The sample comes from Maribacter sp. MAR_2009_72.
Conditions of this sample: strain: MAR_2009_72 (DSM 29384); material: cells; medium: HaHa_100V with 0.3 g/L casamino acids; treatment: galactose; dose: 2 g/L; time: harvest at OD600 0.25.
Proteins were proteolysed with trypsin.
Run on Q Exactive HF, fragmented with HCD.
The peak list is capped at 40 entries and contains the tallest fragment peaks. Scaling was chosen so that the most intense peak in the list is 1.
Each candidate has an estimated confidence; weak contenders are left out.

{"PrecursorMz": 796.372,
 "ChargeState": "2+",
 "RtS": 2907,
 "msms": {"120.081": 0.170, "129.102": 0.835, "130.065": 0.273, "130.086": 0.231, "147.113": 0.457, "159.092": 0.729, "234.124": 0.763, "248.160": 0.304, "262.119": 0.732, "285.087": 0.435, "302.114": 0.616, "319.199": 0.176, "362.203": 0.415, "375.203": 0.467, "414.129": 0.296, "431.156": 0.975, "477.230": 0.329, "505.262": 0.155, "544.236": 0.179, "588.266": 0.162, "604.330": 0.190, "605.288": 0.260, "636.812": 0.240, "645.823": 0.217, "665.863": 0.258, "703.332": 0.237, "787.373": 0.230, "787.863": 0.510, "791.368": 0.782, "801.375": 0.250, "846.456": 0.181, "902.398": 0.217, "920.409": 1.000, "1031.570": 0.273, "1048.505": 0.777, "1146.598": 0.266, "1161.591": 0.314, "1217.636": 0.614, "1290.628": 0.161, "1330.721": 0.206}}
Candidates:
1) WDELKEWQDNTK: 99%
Modified residues: none; Molecular formula: C71H102N18O24; Intensity explained: 66%; Bond coverage: 11 of 11; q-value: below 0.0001
Peak annotations: y7 (920.41); b3 (431.16); y1-18 (129.10); y6 (791.37); y8 (1048.51); W immonium (159.09); b2 (302.11); precursor-17^2 (787.86); y1 (147.11); y3 (362.20); y4 (477.23); y9 (1161.59); y2 (248.16); y5 (605.29); b6 (801.38); y10-18^2 (636.81); y11^2 (703.33); y1-17 (130.09); precursor-18^2 (787.37); y10^2 (645.82); y7-18 (902.40); b4 (544.24); y5-17 (588.27); y10 (1290.63)